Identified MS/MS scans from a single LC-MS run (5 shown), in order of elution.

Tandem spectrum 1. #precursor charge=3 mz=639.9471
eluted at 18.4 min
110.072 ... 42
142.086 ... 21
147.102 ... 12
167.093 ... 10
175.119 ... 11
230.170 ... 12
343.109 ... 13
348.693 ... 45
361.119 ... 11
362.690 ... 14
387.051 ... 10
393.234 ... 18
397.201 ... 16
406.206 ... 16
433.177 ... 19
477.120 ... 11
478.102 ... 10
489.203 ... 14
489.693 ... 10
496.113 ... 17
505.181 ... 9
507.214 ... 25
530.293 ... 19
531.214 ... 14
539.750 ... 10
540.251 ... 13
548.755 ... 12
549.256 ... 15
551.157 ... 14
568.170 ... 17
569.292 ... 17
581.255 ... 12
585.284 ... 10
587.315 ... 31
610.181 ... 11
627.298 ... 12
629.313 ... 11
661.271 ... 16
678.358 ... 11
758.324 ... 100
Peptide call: (+229.16)-YHGHSM(+15.99)SDPGVSY(+79.97)R - confident
Modified residues: a TMT 6/10/11-plex tag on the N-terminus, oxidation on M6 and phosphorylation on Y13; Molecular formula: C76[13C]4H118N22[15N]O28PS; Mass error: +6.0 ppm; Matched intensity: 43%
Peaks accounted for: 110.072 imm H, 175.119 y1, 230.170 cleaved tag, 362.690 b4++, 393.234 b1, 397.201 b5-H2O++, 406.206 b5++, 505.181 y3, 530.293 b2, 587.315 b3, 661.271 y5, 758.324 y6

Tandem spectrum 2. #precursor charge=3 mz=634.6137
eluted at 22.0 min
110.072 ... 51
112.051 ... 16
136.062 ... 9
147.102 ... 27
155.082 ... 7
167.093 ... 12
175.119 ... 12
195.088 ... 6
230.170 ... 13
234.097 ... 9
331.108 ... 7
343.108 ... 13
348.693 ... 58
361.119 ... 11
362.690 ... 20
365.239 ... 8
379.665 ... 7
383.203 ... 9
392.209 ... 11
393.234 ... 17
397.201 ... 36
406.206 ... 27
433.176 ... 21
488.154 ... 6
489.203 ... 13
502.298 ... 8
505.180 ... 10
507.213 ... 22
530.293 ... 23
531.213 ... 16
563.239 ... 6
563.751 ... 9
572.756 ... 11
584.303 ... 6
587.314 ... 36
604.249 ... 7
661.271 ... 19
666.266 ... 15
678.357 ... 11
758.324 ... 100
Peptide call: (+229.16)-YHGHSMSDPGVSY(+79.97)R - confident
Modified residues: a TMT 6/10/11-plex tag on the N-terminus and phosphorylation on Y13; Molecular formula: C76[13C]4H118N22[15N]O27PS; Mass error: +3.3 ppm; Matched intensity: 61%
Peaks accounted for: 110.072 imm H, 155.082 int PG, 167.093 int HG-CO, 175.119 y1, 195.088 int HG, 230.170 cleaved tag, 362.690 b4++, 365.239 a1, 379.665 y6++, 393.234 b1, 397.201 b5-H2O++, 406.206 b5++, 488.154 y3-NH3, 502.298 a2, 505.180 y3, 530.293 b2, 563.751 b8-H2O++, 572.756 b8++, 587.314 b3, 604.249 y4, 661.271 y5, 758.324 y6

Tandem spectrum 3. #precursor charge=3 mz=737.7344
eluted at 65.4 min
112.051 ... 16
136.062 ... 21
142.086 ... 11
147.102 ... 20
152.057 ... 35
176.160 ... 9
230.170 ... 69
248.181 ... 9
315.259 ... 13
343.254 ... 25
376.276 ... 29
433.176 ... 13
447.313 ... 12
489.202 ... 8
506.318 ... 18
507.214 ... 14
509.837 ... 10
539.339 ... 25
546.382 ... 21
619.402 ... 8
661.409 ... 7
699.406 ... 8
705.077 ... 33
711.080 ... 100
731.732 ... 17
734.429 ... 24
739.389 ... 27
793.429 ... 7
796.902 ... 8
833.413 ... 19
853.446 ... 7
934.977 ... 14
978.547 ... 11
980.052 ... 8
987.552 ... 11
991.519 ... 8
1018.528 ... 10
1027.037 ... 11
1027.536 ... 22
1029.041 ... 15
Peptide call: (+229.16)-LYIDSY(+79.97)EK(+229.16)DVAK(+229.16) - confident
Modified residues: a TMT 6/10/11-plex tag on the N-terminus, phosphorylation on Y6, a TMT 6/10/11-plex tag on K8 and a TMT 6/10/11-plex tag on K12; Molecular formula: C90[13C]12H163N17[15N]3O31P; Mass error: -1.4 ppm; Matched intensity: 48%
Peaks accounted for: 230.170 cleaved tag, 315.259 a1, 343.254 b1, 376.276 y1, 447.313 y2, 506.318 b2, 509.837 y5++, 546.382 y3, 619.402 b3, 661.409 y4, 705.077 p-H3PO4+++, 731.732 p-H2O+++, 734.429 b4, 739.389 y8++, 796.902 y9++, 833.413 b9++, 853.446 y10++, 934.977 y11++

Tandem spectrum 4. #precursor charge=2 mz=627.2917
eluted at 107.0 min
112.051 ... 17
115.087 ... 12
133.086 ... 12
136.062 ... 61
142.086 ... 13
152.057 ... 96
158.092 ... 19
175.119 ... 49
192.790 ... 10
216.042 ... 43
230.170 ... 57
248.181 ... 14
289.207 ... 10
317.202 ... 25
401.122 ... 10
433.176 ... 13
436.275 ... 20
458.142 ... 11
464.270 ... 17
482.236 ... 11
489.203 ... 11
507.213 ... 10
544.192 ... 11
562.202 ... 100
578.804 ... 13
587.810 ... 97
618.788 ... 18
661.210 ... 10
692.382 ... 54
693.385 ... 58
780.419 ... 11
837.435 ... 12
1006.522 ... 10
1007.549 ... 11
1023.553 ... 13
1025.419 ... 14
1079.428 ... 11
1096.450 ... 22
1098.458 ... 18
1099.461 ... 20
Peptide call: (+229.16)-SFLDSGY(+79.97)R - fairly confident
Modified residues: a TMT 6/10/11-plex tag on the N-terminus and phosphorylation on Y7; Molecular formula: C50[13C]4H82N12[15N]O19P; Mass error: -0.3 ppm; Matched intensity: 41%
Peaks accounted for: 158.092 y1-NH3, 175.119 y1, 216.042 imm Y(ph), 230.170 cleaved tag, 289.207 a1, 317.202 b1, 401.122 y2-NH3, 436.275 a2, 458.142 y3-NH3, 464.270 b2, 544.192 y4-H2O, 562.202 y4, 692.382 b4

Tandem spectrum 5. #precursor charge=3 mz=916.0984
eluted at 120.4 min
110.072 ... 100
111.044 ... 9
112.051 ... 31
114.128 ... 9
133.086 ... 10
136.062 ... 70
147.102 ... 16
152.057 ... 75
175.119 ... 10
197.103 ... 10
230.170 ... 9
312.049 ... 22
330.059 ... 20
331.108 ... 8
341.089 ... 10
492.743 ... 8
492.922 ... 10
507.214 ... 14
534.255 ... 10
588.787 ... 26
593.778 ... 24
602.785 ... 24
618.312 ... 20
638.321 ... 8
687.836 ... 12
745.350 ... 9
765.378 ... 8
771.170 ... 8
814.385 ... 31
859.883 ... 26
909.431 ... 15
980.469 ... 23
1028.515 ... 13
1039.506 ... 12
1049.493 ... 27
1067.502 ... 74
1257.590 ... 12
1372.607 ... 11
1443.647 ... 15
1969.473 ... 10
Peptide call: (+229.16)-LC(+57.02)DFGSASHVADNDITPY(+79.97)LVSR - confident
Modified residues: a TMT 6/10/11-plex tag on the N-terminus, carbamidomethylation on C2 and phosphorylation on Y18; Molecular formula: C113[13C]4H182N30[15N]O41PS; Mass error: +2.2 ppm; Matched intensity: 57%
Peaks accounted for: 110.072 imm H, 175.119 y1, 230.170 cleaved tag, 341.089 int PY(+79.97), 593.778 b9-H2O++, 602.785 b9++, 618.312 b3, 687.836 b11++, 745.350 b12++, 765.378 b4, 814.385 y6, 859.883 b14++, 909.431 b6, 980.469 b7, 1028.515 y8, 1039.506 a8, 1049.493 b8-H2O, 1067.502 b8, 1257.590 y10, 1372.607 y11, 1443.647 y12

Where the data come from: Species sampled: Homo sapiens. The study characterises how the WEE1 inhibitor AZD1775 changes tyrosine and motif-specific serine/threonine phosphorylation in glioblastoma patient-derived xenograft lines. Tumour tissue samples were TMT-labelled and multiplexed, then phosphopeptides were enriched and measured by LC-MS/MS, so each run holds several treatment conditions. The peptides result from digestion with trypsin. Fragmentation used: HCD.